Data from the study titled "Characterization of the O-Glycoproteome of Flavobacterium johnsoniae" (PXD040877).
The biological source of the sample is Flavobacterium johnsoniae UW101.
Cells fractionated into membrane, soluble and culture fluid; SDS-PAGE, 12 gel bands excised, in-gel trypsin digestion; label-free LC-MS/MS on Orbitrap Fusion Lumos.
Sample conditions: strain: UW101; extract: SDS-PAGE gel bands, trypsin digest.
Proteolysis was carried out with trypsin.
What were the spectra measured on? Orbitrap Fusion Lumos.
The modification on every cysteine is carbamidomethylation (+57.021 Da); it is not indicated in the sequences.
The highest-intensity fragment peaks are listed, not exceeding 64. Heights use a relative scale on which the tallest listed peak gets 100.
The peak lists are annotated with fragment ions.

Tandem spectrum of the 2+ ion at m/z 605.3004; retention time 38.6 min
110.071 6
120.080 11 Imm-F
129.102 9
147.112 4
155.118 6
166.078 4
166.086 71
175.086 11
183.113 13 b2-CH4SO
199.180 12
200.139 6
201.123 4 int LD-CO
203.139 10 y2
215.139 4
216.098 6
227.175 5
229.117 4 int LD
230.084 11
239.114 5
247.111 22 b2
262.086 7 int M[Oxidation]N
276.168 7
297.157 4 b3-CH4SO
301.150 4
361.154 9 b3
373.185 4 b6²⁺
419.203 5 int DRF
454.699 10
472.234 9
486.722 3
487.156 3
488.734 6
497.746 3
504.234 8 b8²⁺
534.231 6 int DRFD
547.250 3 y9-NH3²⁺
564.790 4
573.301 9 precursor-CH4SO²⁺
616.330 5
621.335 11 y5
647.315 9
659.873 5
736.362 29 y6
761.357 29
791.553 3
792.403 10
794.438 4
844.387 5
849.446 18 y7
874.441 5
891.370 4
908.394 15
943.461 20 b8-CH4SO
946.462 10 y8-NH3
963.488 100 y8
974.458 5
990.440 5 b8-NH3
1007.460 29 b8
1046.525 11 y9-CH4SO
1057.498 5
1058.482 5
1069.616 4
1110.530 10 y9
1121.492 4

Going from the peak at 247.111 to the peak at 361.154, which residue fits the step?
Spacing 114.043 -> asparagine (N), residue mass 114.043.

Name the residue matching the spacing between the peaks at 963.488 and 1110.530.
Difference 147.042, in line with methionine (M) with oxidation (residue mass 147.035).

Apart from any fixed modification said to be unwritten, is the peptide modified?
Affirmative: oxidation on M2.

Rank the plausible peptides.
VM[Oxidation]NLDRFDLA
Match confidence: almost certain

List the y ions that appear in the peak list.
y2, y5, y6, y7, y8 and y9.

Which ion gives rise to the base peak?
That peak, m/z 963.488, is y8: the last 8 residues (NLDRFDLA), charge 1+.